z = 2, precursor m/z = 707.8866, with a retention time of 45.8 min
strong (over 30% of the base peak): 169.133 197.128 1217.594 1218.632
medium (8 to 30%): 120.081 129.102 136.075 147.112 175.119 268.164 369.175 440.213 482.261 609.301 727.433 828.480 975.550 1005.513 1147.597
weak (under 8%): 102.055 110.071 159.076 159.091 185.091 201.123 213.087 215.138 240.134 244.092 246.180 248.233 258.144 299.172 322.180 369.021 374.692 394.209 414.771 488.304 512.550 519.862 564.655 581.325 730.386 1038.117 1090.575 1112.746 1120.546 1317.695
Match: PVAGDFTPAAEIVK 99%
PTMs: none
Theoretical neutral mass: 1413.7504 Da
From protein: Heat shock protein Hsp (Heat-stress-induced ribosome-binding protein A) (hsp, O53673)
Position in protein: 36-49
Fragment annotation:
102.06,imm. E
120.08,imm. F
129.10,y1-H2O
147.11,y1
169.13,a2
197.13,b2
240.13,int(PAA)
244.09,int(AGD)
246.18,y2
268.16,b3
369.18,int(PAAE)
440.21,b5
482.26,int(PAAEI)
488.30,y4
581.33,int(PAAEIV)
727.43,y7
828.48,y8
975.55,y9
1090.58,y10
1147.60,y11
1218.63,y12
1317.70,y13

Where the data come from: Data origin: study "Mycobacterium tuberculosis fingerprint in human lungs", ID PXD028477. Species listed for the study: Homo sapiens and Mycobacterium tuberculosis H37Rv. Sample details: material: exhaled breath condensate; extract: total protein, trypsin digest. The proteins underwent trypsin digestion. What were the spectra measured on? Q Exactive HF-X.